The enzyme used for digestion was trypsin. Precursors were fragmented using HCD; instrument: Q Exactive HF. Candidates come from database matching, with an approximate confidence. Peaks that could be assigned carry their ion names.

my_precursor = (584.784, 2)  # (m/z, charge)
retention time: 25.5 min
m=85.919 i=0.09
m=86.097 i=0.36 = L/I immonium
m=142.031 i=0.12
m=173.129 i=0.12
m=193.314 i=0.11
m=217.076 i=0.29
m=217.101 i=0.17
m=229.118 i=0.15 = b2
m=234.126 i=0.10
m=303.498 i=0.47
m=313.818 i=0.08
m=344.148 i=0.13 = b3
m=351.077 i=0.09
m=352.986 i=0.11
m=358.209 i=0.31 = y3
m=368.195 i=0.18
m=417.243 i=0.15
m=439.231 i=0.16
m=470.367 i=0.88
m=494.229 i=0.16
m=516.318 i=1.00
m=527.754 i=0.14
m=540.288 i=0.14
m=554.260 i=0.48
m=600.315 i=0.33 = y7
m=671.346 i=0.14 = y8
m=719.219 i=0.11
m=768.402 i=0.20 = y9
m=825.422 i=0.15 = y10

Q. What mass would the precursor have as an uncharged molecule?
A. Neutral mass: 1167.553 Da; formula: (m/z − 1.00728) × 2.

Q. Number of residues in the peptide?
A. The peptide has 13 residues.

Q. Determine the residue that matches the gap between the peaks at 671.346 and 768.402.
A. Here the gap is 97.056, a match for proline (P) with its residue mass of 97.053.

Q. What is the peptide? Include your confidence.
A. LDDGPAGAGGNPK
Estimated probability: 0.99

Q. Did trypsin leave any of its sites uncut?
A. No.

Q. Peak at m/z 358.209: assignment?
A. The ion y3 gives the peak at m/z 358.209; it corresponds to the last 3 residues (NPK), charge 1+.

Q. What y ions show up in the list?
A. y3, y7, y8, y9 and y10.